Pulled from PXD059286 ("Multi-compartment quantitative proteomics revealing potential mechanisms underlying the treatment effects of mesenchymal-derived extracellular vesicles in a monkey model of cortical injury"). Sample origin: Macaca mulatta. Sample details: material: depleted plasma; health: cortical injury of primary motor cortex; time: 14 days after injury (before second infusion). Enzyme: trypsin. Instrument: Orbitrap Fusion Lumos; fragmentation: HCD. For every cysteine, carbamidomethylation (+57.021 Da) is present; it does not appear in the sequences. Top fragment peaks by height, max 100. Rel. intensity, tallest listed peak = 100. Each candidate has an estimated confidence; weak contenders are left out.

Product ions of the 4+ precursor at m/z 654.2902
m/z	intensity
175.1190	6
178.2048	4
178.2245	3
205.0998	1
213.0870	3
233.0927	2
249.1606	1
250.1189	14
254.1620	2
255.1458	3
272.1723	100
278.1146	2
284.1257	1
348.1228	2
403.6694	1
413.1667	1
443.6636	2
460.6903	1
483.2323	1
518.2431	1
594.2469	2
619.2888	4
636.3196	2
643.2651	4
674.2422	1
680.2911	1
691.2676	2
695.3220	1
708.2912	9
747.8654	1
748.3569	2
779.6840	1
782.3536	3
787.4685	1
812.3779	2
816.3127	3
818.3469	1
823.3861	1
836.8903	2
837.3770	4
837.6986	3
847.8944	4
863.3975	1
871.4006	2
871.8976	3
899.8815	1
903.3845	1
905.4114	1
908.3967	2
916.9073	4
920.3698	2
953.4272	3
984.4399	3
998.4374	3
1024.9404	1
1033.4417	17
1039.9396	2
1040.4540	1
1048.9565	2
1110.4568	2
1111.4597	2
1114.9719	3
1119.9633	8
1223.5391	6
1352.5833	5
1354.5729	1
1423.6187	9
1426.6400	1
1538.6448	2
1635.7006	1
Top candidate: NYCRNPDAEIRPWCYTMDPR
Est. probability: 0.99
Modified residues: only the fixed ones | Elemental formula: C111H164N34O34S3 | Monoisotopic mass: 2613.1311 Da | Precursor error: +0.2 ppm | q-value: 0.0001 | Measured neutral mass: 2613.132 Da | Residues the ladder does not order: N1-Y2, C3-R4, E9-R11, P12-W13, M17-D18
Assignments: 175.1190 [y1], 272.1723 [y2], 518.2431 [y4], 619.2888 [y5], 782.3536 [y6], 812.3779 [y12^2], 847.8944 [y13^2], 905.4114 [y14^2], 779.6840 [y18^3], 278.1146 [b2], 594.2469 [b4], 708.2912 [b5], 920.3698 [b7], 460.6903 [b7^2], 695.3220 [b11^2], 836.8903 [b13^2], 916.9073 [b14^2], 998.4374 [b15^2], 1048.9565 [b16^2], 254.1620 [y2-18], 255.1458 [y2-17], 1110.4568 [y8-18], 691.2676 [b5-17], 908.3967 [b14-17^2], 1040.4540 [b16-17^2], 250.1189 [a2], 680.2911 [a5], 213.0870 [internal PD], 284.1257 [internal PDA], 348.1228 [internal TMD], 413.1667 [internal PDAE], 483.2323 [internal RNPD], 1111.4597 [y8-18 isotope]